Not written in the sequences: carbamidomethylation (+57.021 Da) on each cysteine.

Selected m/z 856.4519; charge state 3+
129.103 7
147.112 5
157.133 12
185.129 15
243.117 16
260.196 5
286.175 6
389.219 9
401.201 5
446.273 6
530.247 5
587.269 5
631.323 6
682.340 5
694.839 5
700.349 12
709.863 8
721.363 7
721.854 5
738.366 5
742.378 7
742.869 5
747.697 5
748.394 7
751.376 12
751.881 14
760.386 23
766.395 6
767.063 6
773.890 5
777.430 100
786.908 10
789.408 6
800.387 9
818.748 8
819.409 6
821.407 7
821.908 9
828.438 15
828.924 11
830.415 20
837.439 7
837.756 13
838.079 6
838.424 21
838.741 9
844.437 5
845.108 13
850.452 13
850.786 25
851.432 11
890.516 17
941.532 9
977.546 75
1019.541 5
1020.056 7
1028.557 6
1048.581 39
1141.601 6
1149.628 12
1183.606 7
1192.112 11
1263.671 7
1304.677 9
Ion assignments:
- y1, 147.112
- y2, 260.196
- y3, 446.273
- y6, 777.430
- y6^2, 389.219
- y7, 890.516
- y8, 977.546
- y9, 1048.581
- y10, 1149.628
- y11, 1263.671
- y18^2, 1019.541
- y20^2, 1141.601
- y21^2, 1192.112
- b2, 185.129
- b3, 286.175
- b4, 401.201
- b5, 530.247
- b6, 587.269
- b7, 700.349
- b8, 828.438
- b9, 941.532
- b10, 1028.557
- b12, 1304.677
- b13^2, 709.863
- b14^2, 760.386
- y1-18, 129.103
- y21-17^2, 1183.606
- b7-18, 682.340
- b14-18^2, 751.376
- b14-17^2, 751.881
- b15-18^2, 786.908
- b16-18^2, 830.415
- a2, 157.133
- precursor-18^3, 850.452
- precursor-17^3, 850.786
- PSFWI internal, 631.323
Best hit: LATDEGLKISFENTASLPSFWIK
How sure: very strong, 99%
Mods: none
Molecular formula: C119H183N27O36
Calculated mass: 2566.3319 Da
Precursor mass error: +0.8 ppm
Bonds covered: 18 of 22
Neutral mass: 2566.334 Da

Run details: Sample details: run type: standard. Spectra were acquired by HCD fragmentation. Material: synthetic peptides.